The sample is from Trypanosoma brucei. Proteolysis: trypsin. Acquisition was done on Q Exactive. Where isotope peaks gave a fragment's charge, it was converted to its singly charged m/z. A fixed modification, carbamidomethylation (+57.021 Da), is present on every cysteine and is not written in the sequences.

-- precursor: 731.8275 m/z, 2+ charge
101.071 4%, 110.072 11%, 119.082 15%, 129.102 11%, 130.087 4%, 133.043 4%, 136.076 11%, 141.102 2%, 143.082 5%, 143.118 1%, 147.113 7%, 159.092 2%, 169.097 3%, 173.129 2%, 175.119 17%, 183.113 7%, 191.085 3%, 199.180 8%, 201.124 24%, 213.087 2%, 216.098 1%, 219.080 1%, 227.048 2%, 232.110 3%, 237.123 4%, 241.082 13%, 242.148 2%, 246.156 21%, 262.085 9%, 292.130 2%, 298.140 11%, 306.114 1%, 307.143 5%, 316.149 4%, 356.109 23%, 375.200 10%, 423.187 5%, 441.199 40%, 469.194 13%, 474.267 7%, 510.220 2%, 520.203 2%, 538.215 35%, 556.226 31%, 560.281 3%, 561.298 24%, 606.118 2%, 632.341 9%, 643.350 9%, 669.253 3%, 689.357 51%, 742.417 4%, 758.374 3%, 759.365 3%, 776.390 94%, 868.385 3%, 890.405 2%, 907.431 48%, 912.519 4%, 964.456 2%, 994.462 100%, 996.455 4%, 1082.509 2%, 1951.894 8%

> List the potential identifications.
[-17.0265]-QEDISMSGASVEAR - confident, 99%

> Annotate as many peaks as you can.
y(1) 175.119
y(2) 246.156
y(3) 375.200
y(4) 474.267
y(5) 561.298
y(6) 632.341
y(7) 689.357
y(8) 776.390
y(9) 907.431
y(10) 994.462
b(2) 241.082
b(3) 356.109
b(4) 469.194
b(5) 556.226
y(8)-H2O 758.374
y(8)-NH3 759.365
y(9)-NH3 890.405
b(5)-H2O 538.215
b(6)-H2O 669.253
a(2) 213.087
a(4) 441.199
int(IS-CO) 173.129
int(IS-H2O) 183.113
int(SM-CO) 191.085
int(IS) 201.124
int(SGA) 216.098
int(SM) 219.080
int(DIS-H2O) 298.140
int(SMS) 306.114
int(DIS) 316.149
Q immonium 101.071

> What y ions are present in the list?
y1, y2, y3, y4, y5, y6, y7, y8, y9 and y10.

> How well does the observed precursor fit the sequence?
From the calculated m/z, 731.8276, an error of -0.1 ppm follows.

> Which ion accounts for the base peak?
The peak at m/z 994.462 is assigned to y(10), which represents the last 10 residues (SMSGASVEAR), charge 1+.